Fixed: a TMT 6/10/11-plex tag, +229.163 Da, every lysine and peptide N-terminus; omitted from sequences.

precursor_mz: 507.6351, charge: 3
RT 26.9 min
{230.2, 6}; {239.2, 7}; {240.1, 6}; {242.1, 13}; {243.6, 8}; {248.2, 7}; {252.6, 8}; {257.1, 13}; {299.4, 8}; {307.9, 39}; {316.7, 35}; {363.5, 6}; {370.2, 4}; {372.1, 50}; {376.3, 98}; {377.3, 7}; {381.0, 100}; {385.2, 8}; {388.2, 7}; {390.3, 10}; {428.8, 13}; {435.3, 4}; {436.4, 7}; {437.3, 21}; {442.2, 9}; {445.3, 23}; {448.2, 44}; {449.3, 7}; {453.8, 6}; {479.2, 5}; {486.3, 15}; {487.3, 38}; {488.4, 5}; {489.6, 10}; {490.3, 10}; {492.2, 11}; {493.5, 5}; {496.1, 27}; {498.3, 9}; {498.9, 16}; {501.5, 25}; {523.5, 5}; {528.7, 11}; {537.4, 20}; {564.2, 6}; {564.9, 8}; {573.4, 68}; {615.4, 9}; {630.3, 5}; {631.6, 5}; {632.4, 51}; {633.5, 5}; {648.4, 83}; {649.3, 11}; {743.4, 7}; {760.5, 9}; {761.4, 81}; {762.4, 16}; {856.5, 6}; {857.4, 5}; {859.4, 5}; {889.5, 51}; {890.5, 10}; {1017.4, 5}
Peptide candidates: {"W(diox)SLLQQQK": "fairly confident, 90%"}
Modifications: dioxidation on W1; Molecular formula: C63[13C]8H115N15[15N]2O19; Calculated mass: 1519.8764 Da; Error: +4.6 ppm; Cleavages seen: 6 of 7; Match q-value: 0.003; From protein: Keratin, type II cytoskeletal 8 (KRT8, P05787); Protein positions: 123-130; Species: Homo sapiens
Ions assigned: y1 = 376.3, y2²⁺ = 252.6, y3 = 632.4, y3²⁺ = 316.7, y4 = 760.5, y5²⁺ = 437.3, y7²⁺ = 537.4, b1 = 448.2, b3 = 648.4, b4 = 761.4, b5 = 889.5, b5²⁺ = 445.3, b6 = 1017.4, b7²⁺ = 573.4, y2-H2O = 486.3, y2-NH3 = 487.3, y3-NH3 = 615.4, y5-NH3 = 856.5, b3-H2O = 630.3, b5-H2O²⁺ = 436.4, y4²⁺ or b4²⁺ = 381.0, y1+i = 377.3, b1+i = 449.3, y2-NH3+i = 488.4, y3+i = 633.5, b3+i = 649.3, b4+i = 762.4, b5+i = 890.5

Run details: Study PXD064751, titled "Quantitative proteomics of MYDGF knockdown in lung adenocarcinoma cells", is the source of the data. The sample under study is from Homo sapiens. The digesting enzyme was trypsin. Acquisition details: instrument Orbitrap Fusion Lumos, fragmentation CID. The fragment scans are low resolution (about ±0.5 m/z).